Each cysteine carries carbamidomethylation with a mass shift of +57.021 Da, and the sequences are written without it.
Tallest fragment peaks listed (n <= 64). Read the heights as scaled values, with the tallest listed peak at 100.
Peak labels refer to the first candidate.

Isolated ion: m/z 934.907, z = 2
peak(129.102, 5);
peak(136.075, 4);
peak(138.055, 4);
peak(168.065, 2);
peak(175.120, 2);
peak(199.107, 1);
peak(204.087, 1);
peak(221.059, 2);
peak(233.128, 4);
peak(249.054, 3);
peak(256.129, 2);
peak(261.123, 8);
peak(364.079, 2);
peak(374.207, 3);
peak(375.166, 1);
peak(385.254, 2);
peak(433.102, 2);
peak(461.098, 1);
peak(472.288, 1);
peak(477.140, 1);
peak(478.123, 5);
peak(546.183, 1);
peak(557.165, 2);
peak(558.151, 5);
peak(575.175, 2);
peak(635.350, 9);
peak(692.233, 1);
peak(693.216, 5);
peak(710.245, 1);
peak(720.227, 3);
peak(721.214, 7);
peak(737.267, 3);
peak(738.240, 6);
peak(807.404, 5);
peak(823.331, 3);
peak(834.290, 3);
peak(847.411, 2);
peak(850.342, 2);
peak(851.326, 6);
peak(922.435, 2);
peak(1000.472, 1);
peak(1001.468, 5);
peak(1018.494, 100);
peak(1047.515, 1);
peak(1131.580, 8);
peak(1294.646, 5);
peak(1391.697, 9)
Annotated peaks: no assignments
Candidate: no reliable match

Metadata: The sample originates from Homo sapiens. The sample: material: depleted plasma; treatment: adalimumab; clinical group: axial spondyloarthritis, non-responder. Peptides were generated by digestion with trypsin. The measurements were made on Q Exactive HF.